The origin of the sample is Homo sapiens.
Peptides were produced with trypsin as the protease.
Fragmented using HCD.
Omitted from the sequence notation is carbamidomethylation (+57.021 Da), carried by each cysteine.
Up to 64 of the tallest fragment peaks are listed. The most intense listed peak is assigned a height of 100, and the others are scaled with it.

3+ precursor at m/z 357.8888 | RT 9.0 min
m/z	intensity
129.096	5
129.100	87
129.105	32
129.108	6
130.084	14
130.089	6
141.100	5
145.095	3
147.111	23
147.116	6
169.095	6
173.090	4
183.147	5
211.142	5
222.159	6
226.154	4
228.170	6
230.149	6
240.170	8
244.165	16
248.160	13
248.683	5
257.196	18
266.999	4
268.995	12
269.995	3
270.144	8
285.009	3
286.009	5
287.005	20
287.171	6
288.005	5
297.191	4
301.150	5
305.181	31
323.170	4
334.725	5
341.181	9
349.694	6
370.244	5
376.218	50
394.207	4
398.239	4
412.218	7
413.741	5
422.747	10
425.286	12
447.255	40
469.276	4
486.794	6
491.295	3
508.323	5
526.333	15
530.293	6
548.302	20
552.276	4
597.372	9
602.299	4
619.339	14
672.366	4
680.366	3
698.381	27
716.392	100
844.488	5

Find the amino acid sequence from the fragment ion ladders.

The neutral mass calculated from the precursor m/z 357.8888 and charge 3+ is 1070.645 Da.

Take water plus a proton (19.018) as the start and read the y series from the C-terminus:
y1 147.111: +128.093 = K
y2 248.160: +101.049 = T
y3 305.181: +57.021 = G
y4 376.218: +71.037 = A
y5 447.255: +71.037 = A
y6 548.302: +101.047 = T
y7 619.339: +71.037 = A
y8 716.392: +97.053 = P
y9 844.488: +128.096 = K
Mass difference, last y ion to MH+: 227.16 = a gap that may be K + V (this step gives no order)

So far the sequence reads <227.16>KPATAAGTK, with masses in place of the unread parts.

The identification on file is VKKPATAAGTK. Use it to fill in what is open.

227.16: VK, 227.163 by calculation
The peptide's calculated mass is 1070.645 Da.

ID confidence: 99%
Fragment assignments:
mz,ion
147.111,y1
248.160,y2
305.181,y3
376.218,y4
447.255,y5
548.302,y6
619.339,y7
716.392,y8
844.488,y9
422.747,y9²⁺
486.794,y10²⁺
228.170,b2
129.100,y1-H2O
130.084,y1-NH3
230.149,y2-H2O
287.171,y3-H2O
530.293,y6-H2O
698.381,y8-H2O
349.694,y8-H2O²⁺
413.741,y9-H2O²⁺
211.142,b2-NH3
141.100,int PA-CO
145.095,int AT-CO
169.095,int PA
173.090,int AT
226.154,int KP
257.196,int KK
270.144,int PAT
297.191,int KPA
301.150,int TAAG
341.181,int PATA
398.239,int KPAT
412.218,int PATAA
425.286,int KKPA